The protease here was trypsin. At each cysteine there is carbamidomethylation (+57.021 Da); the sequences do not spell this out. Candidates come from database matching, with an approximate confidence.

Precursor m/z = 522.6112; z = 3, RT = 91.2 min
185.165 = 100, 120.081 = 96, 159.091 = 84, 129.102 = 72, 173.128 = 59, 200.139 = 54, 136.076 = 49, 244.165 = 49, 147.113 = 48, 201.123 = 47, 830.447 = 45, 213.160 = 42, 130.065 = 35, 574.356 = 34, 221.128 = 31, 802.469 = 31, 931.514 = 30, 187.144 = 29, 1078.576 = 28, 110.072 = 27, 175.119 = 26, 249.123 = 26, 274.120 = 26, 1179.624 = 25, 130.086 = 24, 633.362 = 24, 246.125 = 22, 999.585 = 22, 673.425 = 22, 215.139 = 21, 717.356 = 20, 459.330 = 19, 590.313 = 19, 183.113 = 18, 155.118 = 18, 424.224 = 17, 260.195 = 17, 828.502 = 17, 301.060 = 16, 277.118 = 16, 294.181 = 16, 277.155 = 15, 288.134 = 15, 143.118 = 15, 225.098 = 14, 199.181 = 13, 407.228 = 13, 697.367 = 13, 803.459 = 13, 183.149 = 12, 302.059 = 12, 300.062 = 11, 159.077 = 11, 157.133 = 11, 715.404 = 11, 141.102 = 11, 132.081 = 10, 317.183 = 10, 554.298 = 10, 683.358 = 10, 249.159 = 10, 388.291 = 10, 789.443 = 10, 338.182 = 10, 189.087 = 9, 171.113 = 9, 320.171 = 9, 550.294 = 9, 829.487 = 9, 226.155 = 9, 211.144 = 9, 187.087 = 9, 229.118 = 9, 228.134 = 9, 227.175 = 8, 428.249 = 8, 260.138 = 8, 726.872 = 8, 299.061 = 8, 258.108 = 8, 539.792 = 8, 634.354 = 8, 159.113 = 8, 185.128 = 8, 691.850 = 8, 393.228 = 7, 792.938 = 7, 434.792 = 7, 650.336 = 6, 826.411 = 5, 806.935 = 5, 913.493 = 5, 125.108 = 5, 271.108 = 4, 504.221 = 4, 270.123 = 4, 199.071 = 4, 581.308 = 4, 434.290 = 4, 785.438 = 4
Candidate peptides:
- LSWTFEEVDAKLK (99%)
PTMs: none; Chemical formula: C73H112N16O22; Calculated monoisotopic mass: 1564.8137 Da; Precursor mass error: -1.2 ppm; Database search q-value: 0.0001; Observed mass: 1564.812 Da
Marked peaks: imm(F) 120.081, y1-18 129.102, y1-17 130.086, y1 147.113, imm(W) 159.091, a2 173.128, b2-18 183.113, b2 201.123, y2 260.195, y3 388.291, y7-17^2+ 393.228, internal-DAKL 428.249, y4 459.330, y9^2+ 539.792, y5 574.356, y10-18^2+ 581.308, y10^2+ 590.313, y6 673.425, y11^2+ 683.358, y12^2+ 726.872, y7-17 785.438, y7 802.469, y8-18 913.493, y8 931.514, y9 1078.576, y10 1179.624